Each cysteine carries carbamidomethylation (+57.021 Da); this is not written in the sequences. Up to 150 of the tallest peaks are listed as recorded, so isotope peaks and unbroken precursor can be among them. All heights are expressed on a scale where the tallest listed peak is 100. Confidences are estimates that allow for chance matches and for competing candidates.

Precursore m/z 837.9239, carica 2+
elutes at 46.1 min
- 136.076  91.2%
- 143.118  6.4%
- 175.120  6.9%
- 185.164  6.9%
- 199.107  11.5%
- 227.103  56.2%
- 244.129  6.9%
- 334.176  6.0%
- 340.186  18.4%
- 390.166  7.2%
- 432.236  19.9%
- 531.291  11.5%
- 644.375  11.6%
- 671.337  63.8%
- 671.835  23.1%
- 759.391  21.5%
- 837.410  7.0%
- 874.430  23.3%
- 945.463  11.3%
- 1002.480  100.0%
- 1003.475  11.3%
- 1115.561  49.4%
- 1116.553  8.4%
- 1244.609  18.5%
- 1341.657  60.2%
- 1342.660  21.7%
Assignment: GLYPELGADDIEQVR
Reliability: very high, 99%
Modifications: none | Backbone bonds with an ion: 10 of 14 | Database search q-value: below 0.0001 | Organism: Amycolatopsis mediterranei | Precursor neutral mass: 1673.833 Da | Residues the ladder does not order: G1-Y3, E12-V14
Fragment annotation: 136.08 imm(Y) | 143.12 a2 | 175.12 y1 | 199.11 int. PE-CO | 227.10 int. PE | 334.18 b3 | 340.19 int. PEL | 390.17 int. YPE | 531.29 y4 | 644.38 y5 | 671.34 y12²⁺ | 671.84 y12²⁺+i | 759.39 y6 | 874.43 y7 | 945.46 y8 | 1002.48 y9 | 1003.48 y9+i | 1115.56 y10 | 1244.61 y11 | 1341.66 y12 | 1342.66 y12+i

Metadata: Taxonomy: Amycolatopsis mediterranei S699. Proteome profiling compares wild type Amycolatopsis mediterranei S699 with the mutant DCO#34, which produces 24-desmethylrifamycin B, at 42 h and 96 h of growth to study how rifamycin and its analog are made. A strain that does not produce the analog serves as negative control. Conditions of this sample: material: cells. Peptides were generated by digestion with trypsin. Mass spectrometer: Q Exactive.